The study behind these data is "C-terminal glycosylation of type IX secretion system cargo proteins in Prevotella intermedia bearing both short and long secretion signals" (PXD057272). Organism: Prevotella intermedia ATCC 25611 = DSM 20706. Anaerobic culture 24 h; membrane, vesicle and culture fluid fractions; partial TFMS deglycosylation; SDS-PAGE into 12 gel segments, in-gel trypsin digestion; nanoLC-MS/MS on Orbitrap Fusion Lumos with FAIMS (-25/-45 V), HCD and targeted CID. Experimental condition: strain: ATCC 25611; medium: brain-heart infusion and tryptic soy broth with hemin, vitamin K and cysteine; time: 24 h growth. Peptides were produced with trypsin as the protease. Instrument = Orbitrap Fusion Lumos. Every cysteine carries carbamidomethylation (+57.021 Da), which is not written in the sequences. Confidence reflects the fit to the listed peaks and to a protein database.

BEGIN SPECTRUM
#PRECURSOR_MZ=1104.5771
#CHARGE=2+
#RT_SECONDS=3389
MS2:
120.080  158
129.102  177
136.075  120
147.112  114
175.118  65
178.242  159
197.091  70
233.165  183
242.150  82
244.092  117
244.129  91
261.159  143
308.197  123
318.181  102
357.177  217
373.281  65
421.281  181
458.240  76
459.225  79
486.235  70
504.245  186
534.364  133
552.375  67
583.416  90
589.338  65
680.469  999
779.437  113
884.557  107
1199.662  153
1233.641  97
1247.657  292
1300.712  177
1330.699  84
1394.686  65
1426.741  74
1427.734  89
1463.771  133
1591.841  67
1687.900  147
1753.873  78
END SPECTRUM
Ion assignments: 147.11 -> y_1 | 373.28 -> y_3 | 583.42 -> y_5 | 680.47 -> y_6 | 884.56 -> y_8 | 1199.66 -> y_11 | 1300.71 -> y_12 | 1463.77 -> y_13 | 1591.84 -> y_14 | 261.16 -> b_2 | 318.18 -> b_3 | 504.25 -> b_5 | 129.10 -> y_1-H2O | 1687.90 -> y_15-NH3 | 486.24 -> b_5-H2O | 233.17 -> a_2 | 242.15 -> int IQ | 244.09 -> int GAD | 308.20 -> int PPL | 357.18 -> int DIQ | 421.28 -> int PPLL | 534.36 -> int PPLLI | 120.08 -> imm F | 136.08 -> imm Y
Potential peptides:
1. FLGADIQYTGEEGFPPLLIK 0.99
Modified residues: none
Molecular formula: C105H158N22O30
Calculated mass: 2207.1514 Da
Mass error: -5.3 ppm
Share of listed intensity explained: 72%
Bonds covered: 12 of 19
Protein: 3-phosphoshikimate 1-carboxyvinyltransferase (aroA, A0A2G8IBA8)
Protein positions: 108-127
Observed mass: 2207.140 Da
Order taken from the database: F1-L2, A4-D5, G10-E12, G13-F14, P16-L17